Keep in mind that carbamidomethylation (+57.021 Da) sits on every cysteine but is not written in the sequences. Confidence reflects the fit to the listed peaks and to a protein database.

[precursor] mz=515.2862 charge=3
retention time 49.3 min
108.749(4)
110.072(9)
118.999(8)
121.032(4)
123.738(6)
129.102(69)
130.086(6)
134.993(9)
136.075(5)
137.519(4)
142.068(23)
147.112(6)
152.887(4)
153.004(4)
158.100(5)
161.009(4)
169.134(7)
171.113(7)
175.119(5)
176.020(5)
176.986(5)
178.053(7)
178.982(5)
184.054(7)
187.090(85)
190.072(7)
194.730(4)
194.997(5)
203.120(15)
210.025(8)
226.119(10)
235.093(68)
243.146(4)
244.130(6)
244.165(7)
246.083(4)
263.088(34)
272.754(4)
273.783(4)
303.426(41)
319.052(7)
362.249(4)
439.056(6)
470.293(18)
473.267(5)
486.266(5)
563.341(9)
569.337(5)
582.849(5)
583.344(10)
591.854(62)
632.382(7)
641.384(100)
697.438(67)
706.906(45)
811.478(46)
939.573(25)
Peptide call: MMVGSVKNPLRSPK
Posterior probability: 99%
PTMs: none
Elemental formula: C66H118N20O18S2
Backbone bonds with an ion: 9 of 13
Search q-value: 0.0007
Source protein: Guanylate kinase-associated protein mars (Dvir\GJ19758, B4MCM0)
Protein positions: 254-267
Species: Drosophila virilis
Measured neutral mass: 1542.837 Da
Stretches of unproven order: S5-V6, P9-S12
Peak labels:
- 641.384: y(12)^2
- 129.102: y(1)-18
- 235.093: a(2)
- 697.438: y(6)
- 591.854: y(11)^2
- 811.478: y(7)
- 706.906: y(13)^2
- 263.088: b(2)
- 939.573: y(8)
- 470.293: y(8)^2
- 226.119: internal-VGS-18
- 583.344: y(11)-17^2
- 563.341: y(10)^2
- 632.382: y(12)-18^2
- 244.165: y(2)
- 244.130: internal-VGS
- 147.112: y(1)
- 130.086: y(1)-17
- 582.849: y(11)-18^2
- 243.146: internal-KN

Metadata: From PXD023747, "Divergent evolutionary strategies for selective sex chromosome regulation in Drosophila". Sampled organism(s): Drosophila virilis. Recorded for this sample: treatment: FLAG pull-down of MSL2vir-FLAG; extract: anti-FLAG affinity purification, on-bead tryptic digest. Digestion of the proteins employed trypsin. MS2 spectra: HCD, acquired on Q Exactive HF.